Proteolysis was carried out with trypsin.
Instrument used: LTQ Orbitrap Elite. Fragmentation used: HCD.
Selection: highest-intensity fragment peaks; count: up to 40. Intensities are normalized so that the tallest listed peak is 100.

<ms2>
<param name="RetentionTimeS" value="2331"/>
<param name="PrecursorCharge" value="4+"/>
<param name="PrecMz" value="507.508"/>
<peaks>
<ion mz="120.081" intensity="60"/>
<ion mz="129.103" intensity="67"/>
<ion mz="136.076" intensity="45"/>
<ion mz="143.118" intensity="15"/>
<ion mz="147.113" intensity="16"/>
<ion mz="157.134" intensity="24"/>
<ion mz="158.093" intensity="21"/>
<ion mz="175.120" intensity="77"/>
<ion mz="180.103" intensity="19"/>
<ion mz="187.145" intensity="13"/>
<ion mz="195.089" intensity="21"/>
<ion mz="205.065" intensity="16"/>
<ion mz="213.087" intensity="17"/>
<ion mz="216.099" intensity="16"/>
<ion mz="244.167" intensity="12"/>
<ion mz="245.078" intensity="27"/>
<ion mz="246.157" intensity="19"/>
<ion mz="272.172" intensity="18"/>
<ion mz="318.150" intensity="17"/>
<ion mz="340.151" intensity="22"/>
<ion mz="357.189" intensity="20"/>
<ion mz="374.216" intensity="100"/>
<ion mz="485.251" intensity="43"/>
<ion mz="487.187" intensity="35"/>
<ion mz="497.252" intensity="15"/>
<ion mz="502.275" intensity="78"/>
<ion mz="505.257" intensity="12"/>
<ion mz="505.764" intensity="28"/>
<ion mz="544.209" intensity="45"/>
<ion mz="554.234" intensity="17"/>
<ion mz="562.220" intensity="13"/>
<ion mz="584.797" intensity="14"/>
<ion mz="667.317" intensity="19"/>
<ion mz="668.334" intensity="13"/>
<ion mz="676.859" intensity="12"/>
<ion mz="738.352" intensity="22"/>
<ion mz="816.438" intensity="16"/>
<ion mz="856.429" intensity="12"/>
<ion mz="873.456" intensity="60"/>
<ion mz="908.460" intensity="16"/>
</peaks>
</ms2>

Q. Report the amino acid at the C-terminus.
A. That is arginine (R).

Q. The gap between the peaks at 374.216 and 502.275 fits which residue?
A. Spacing 128.059 -> glutamine (Q), residue mass 128.059.

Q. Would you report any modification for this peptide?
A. Yes; oxidation on M4.

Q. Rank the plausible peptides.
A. {"EDLM(+15.99)GLAIGTHGSNIQQAR": 0.99}

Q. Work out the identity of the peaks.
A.
- 374.22: y3
- 502.28: y4
- 175.12: y1
- 873.46: y8
- 544.21: b5-18
- 485.25: y4-17
- 487.19: b4-18
- 505.76: y9^2+
- 245.08: b2
- 340.15: b3-18
- 158.09: y1-17
- 195.09: internal HG
- 357.19: y3-17
- 246.16: y2
- 318.15: internal LM(+15.99)G
- 205.07: internal M(+15.99)G
- 816.44: y7
- 497.25: y9-17^2+
- 584.80: y11^2+
- 562.22: b5
- 856.43: y8-17
- 676.86: y13^2+

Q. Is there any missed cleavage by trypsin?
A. Count: 0.

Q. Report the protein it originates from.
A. RNA-binding protein FXR1 (FXR1, P51114), residues 227 to 245.